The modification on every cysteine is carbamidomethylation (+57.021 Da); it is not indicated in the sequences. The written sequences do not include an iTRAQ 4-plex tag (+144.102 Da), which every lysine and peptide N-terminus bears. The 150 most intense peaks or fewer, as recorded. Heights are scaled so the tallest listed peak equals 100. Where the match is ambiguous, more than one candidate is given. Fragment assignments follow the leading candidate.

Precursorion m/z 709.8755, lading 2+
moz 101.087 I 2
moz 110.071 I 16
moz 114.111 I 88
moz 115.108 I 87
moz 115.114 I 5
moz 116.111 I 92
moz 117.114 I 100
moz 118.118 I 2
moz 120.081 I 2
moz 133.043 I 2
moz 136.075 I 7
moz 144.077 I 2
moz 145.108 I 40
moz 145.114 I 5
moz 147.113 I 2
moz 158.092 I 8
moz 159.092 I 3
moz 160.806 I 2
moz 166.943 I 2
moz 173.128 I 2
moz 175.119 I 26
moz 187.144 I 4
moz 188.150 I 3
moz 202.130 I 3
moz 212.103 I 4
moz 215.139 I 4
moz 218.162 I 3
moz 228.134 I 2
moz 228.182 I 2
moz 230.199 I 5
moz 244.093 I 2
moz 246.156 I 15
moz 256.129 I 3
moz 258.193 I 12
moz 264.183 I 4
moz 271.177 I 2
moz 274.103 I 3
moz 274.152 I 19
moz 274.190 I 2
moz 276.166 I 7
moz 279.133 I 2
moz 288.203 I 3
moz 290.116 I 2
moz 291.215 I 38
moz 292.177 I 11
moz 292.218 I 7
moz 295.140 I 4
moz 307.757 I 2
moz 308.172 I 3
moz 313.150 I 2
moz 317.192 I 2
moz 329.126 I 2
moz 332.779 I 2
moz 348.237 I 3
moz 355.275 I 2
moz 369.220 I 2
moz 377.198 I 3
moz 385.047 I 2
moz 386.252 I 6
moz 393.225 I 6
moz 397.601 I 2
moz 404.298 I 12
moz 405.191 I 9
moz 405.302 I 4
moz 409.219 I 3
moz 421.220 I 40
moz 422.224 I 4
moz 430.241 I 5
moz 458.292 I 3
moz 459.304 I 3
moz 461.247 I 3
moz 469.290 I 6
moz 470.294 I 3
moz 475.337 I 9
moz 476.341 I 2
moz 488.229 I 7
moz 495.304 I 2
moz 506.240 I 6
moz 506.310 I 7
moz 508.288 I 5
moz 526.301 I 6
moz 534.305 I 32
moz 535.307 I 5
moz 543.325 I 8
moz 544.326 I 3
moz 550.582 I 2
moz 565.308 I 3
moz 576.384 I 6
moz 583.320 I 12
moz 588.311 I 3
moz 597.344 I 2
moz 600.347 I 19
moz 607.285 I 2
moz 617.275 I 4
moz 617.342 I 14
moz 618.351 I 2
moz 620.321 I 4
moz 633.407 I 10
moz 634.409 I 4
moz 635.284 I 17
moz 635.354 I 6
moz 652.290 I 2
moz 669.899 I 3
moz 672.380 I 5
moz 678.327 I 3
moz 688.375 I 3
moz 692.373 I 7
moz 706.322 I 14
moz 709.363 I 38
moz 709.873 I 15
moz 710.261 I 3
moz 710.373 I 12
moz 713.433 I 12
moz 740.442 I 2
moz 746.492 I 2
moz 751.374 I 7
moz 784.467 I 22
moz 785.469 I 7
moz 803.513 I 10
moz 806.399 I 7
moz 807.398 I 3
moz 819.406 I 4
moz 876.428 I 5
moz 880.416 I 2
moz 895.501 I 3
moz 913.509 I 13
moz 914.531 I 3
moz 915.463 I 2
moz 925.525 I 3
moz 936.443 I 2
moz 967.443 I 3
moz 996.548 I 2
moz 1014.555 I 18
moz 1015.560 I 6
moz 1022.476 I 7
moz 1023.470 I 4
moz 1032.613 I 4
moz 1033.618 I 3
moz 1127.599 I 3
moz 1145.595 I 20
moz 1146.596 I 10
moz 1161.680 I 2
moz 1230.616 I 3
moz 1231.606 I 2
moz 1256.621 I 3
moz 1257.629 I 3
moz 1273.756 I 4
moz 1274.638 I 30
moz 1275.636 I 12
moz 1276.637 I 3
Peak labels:
mz,ion
117.114,reporter
116.111,reporter
114.111,reporter
115.108,reporter
145.108,tag ion
175.119,y1
784.467,y8
1145.595,y11
274.152,b1
600.347,y6
1014.555,y10
635.284,b4
246.156,a1
709.873,p²⁺
706.322,b5
913.509,y9
710.373,p²⁺ isotope
583.320,y6-NH3
713.433,y7
1146.596,y11 isotope
405.191,b2
543.325,y5
158.092,y1-NH3
488.229,b3-H2O
785.469,y8 isotope
1015.560,y10 isotope
526.301,y5-NH3
506.240,b3
115.114,reporter
876.428,b7
212.103,GPG internal
617.275,b4-H2O
819.406,b6
377.198,a2
256.129,PGT internal
288.203,y2
895.501,y9-H2O
678.327,a5
1127.599,y11-H2O
544.326,y5 isotope
996.548,y10-H2O
271.177,y2-NH3
313.150,GPGT internal
607.285,a4
118.118,reporter isotope
ID: EMTEALGPGTIR
Reliability: 99%
Also possible: none in contention
Modifications: only the fixed ones
Bond coverage: 9 of 11
Protein: Major vault protein (Mvp, Q9EQK5)
Taxon: Mus musculus
Stretches of unproven order: P8-T10

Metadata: Species sampled: Mus musculus. The proteins had been digested by trypsin. Acquired on Q Exactive.